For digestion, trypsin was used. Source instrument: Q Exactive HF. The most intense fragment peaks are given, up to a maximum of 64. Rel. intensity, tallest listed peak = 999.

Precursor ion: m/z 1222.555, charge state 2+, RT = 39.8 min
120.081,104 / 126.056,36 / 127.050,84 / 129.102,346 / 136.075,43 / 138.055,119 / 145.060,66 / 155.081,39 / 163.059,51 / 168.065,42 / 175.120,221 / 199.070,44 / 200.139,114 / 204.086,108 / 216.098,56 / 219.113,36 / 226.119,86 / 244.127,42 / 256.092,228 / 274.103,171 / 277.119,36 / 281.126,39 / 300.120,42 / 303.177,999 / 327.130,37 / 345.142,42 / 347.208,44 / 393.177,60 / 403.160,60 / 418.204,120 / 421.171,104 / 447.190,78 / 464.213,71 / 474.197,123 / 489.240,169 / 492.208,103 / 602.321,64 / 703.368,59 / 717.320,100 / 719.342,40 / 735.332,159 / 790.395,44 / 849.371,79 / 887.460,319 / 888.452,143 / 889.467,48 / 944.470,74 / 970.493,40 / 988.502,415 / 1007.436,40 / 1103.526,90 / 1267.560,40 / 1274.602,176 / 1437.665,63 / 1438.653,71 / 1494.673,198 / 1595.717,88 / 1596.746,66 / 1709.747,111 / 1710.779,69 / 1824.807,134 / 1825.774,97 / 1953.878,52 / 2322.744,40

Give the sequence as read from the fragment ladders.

Precursor (2+) at m/z 1222.555: neutral mass 2443.095 Da.

From the C-terminus, the y series, with water plus one proton (19.018) as its origin:
y1 175.120: +156.102 = R
y 303.177: +128.057 = a gap, perhaps Q, or A + G
y 418.204: +115.027 = tentatively D
y 489.240: +71.036 = A
y 602.321: +113.081 = L/I
y 703.368: +101.047 = T
y 790.395: +87.027 = S
y 887.460: +97.065 = P
y 988.502: +101.042 = T
y 1103.526: +115.024 = D
y 1274.602: +171.076 = a gap, perhaps G + N
y 1437.665: +163.063 = Y
y 1494.673: +57.008 = G
y 1595.717: +101.044 = T
y 1709.747: +114.030 = N
Step from the final y ion to the whole peptide (MH+): 734.36 = unidentified residues

Reading from the N-terminal end, the b series starts at a proton (1.007):
b2 145.060: +144.053 = a gap, perhaps G + S
b3 274.103: +129.043 = E
b4 421.171: +147.068 = F
b5 492.208: +71.037 = A
b7 735.332: +243.124 = a gap, perhaps D + K, or R + S
b8 849.371: +114.039 = N
b10 1007.436: +158.065 = a gap, perhaps A + S, or G + T

From these steps alone: {144.053}EFA{243.124}NTGY{171.076}DTPSTLA{115.027}{128.057}R. L = Leu or Ile.

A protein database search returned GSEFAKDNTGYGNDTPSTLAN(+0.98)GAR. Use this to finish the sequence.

Gap 144.053 -> GS (144.053)
Gap 243.124 -> KD (243.122)
Gap 171.076 -> GN (171.064)
Gap 115.027 -> N(+0.98) (115.027)
Gap 128.057 -> GA (128.059)
Calculated mass 2443.089 Da; observed 2443.095 Da.

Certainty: firm
Matched peaks:
m/z 120.081: immonium F
m/z 127.050: b2-H2O
m/z 136.075: immonium Y
m/z 145.060: b2
m/z 175.120: y1
m/z 200.139: AK internal
m/z 216.098: NT internal
m/z 219.113: FA internal
m/z 244.127: KD internal
m/z 256.092: b3-H2O
m/z 274.103: b3
m/z 277.119: EF internal
m/z 303.177: y3
m/z 347.208: FAK internal
m/z 393.177: a4
m/z 403.160: b4-H2O
m/z 418.204: y4
m/z 421.171: b4
m/z 464.213: a5
m/z 474.197: b5-H2O
m/z 489.240: y5
m/z 492.208: b5
m/z 602.321: y6
m/z 703.368: y7
m/z 717.320: b7-H2O
m/z 719.342: y14^2
m/z 735.332: b7
m/z 790.395: y8
m/z 849.371: b8
m/z 887.460: y9
m/z 970.493: y10-H2O
m/z 988.502: y10
m/z 1007.436: b10
m/z 1103.526: y11
m/z 1274.602: y13
m/z 1437.665: y14
m/z 1494.673: y15
m/z 1595.717: y16
m/z 1709.747: y17
m/z 1824.807: y18
m/z 1825.774: b18-NH3